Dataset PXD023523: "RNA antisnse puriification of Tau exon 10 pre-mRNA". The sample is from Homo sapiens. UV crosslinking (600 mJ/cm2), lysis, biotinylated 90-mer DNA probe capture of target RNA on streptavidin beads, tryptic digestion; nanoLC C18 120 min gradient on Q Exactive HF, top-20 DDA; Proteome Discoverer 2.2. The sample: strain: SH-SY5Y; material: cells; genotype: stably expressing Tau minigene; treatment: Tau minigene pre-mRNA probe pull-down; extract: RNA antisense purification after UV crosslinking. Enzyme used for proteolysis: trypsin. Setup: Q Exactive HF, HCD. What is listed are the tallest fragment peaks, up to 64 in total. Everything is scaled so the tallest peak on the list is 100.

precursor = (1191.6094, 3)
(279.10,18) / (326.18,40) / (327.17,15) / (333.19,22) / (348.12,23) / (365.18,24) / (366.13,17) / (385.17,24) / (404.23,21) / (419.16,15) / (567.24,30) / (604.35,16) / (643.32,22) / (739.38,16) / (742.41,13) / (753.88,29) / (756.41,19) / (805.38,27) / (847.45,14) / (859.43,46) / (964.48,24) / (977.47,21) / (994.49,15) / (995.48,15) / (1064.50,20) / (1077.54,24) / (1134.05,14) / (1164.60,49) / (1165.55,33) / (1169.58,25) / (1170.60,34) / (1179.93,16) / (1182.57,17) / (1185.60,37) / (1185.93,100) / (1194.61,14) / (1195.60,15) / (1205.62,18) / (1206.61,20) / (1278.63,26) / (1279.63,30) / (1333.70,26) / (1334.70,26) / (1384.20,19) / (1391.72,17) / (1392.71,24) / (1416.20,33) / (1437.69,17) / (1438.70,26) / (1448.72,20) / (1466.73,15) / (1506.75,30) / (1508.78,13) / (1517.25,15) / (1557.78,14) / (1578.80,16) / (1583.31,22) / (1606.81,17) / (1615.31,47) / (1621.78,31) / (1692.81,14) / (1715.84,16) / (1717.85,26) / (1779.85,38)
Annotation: {"b3-H2O+": 326.18, "b3-NH3+": 327.17, "y3+": 365.18, "y5+": 567.24, "b7+": 742.41, "y14++": 753.88, "y9+": 964.48, "p-H2O+++": 1185.60, "p-NH3+++": 1185.93, "y11+": 1206.61, "y12+": 1334.70, "y27-CH4SO++": 1384.20, "b13-H2O+": 1391.72, "b13-NH3+": 1392.71, "y27++": 1416.20, "y28++": 1466.73, "y14+": 1506.75, "y29++": 1517.25, "y30-H2O++": 1557.78, "y31-CH4SO++": 1583.31, "y31-NH3++": 1606.81, "y31++": 1615.31, "y15+": 1621.78, "y16+": 1692.81, "y17-CH4SO+": 1715.84, "y17+": 1779.85}
Shortlist:
1) QSKPVTTPEEIAQVATISAN(+0.98)GDKEIGNIISDAM(+15.99)K - 90%
Elemental formula: C151H254N40O57S
Calculated monoisotopic mass: 3571.7927 Da
Mass error: +3.8 ppm
Backbone bonds with an ion: 13 of 33
Protein match: 60 kDa heat shock protein, mitochondrial (HSPD1, P10809)
Position in protein: 158-191
Species: Homo sapiens
Stretches of unproven order: Q1-K3, P4-V5, P8-I17, G21-D22, E24-I25, G26-I29, S30-D31, A32-K34